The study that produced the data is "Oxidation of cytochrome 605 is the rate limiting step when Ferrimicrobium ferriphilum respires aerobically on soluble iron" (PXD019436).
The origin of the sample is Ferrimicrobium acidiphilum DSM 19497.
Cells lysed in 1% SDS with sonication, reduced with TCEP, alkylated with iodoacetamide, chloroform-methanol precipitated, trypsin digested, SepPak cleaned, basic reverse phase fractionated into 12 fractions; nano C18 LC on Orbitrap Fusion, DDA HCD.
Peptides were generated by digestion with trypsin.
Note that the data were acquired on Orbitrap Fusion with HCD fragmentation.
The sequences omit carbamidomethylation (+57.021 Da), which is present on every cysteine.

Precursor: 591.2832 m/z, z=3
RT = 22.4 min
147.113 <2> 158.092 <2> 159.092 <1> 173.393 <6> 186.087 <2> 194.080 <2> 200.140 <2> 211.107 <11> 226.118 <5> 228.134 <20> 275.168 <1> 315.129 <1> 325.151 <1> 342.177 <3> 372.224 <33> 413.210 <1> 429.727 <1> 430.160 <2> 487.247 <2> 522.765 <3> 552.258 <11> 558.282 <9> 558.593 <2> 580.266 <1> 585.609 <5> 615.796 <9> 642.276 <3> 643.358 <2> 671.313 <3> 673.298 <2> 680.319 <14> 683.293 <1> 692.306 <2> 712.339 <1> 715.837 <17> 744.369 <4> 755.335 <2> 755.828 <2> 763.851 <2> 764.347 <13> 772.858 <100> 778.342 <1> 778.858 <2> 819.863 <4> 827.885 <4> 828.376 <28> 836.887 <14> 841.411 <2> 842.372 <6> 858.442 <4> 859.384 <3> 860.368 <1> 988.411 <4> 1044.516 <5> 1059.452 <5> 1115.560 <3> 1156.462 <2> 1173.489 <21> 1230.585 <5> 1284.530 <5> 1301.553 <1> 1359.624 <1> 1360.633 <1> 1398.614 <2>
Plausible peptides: {"VQNAEDAWNTRDPQK": "almost certain"}
PTMs: none
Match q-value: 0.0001
Protein: SnoaL-like domain protein (FEAC_10700, A0A0D8FV33)
Neutral mass: 1770.828 Da
Peak assignments: y1 147.113; y2 275.168; y3 372.224; y4 487.247; y5 643.358; y7 858.442; y7 2+ 429.727; y8 1044.516; y8 2+ 522.765; y9 1115.560; y9 2+ 558.282; y10 1230.585; y10 2+ 615.796; y11 1359.624; y11 2+ 680.319; y12 2+ 715.837; y13 2+ 772.858; y14 2+ 836.887; b2 228.134; b3 342.177; b4 413.210; y7-NH3 841.411; y11-H2O 2+ 671.313; y13-H2O 2+ 763.851; y13-NH3 2+ 764.347; y14-H2O 2+ 827.885; y14-NH3 2+ 828.376; b2-NH3 211.107; b3-NH3 325.151; b12-NH3 2+ 692.306; a2 200.140; parent-NH3 3+ 585.609; int NA-CO 158.092; int NA 186.087; int PQ 226.118; int NAE 315.129; int NAED 430.160; W immonium 159.092; y11 13C 1360.633